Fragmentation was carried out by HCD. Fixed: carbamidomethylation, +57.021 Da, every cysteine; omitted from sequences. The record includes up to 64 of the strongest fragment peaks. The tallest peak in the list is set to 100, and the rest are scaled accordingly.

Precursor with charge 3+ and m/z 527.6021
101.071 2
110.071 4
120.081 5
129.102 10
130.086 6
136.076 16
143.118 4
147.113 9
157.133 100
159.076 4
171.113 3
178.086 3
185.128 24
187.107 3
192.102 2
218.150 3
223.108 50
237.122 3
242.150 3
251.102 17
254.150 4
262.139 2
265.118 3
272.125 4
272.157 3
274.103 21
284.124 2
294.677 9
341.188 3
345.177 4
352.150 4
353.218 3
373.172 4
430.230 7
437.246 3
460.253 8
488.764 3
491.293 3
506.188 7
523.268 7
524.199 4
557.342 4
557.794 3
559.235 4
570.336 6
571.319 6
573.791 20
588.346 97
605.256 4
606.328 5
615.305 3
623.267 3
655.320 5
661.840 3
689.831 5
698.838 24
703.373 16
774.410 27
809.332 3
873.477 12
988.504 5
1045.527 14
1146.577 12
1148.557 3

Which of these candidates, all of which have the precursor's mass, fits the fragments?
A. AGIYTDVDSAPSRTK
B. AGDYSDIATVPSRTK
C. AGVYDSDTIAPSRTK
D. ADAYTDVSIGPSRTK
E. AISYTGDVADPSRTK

The answer is E. Ion types: b and y; matched: 5 for A, 4 for B, 5 for C, 4 for D and 17 for E.

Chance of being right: 0.99
Fragment ions: 129.102 (y1-H2O+); 130.086 (y1-NH3+); 136.076 (imm. Y); 143.118 (int. VA-CO); 147.113 (y1+); 157.133 (a2+); 159.076 (int. TG); 171.113 (int. VA); 185.128 (b2+); 223.108 (int. SY-CO); 237.122 (int. YT-CO); 251.102 (int. SY); 254.150 (b3-H2O+); 265.118 (int. YT); 272.125 (int. GDV); 272.157 (b3+); 274.103 (int. TGD); 284.124 (int. ADP); 294.677 (y5++); 352.150 (int. SYT); 373.172 (int. TGDV); 437.246 (y8++); 491.293 (y4+); 523.268 (y10++); 570.336 (y5-H2O+); 571.319 (y5-NH3+); 573.791 (y11++); 588.346 (y5+); 655.320 (y12++); 689.831 (y13-H2O++); 698.838 (y13++); 703.373 (y6+); 774.410 (y7+); 873.477 (y8+); 988.504 (y9+); 1045.527 (y10+); 1146.577 (y11+)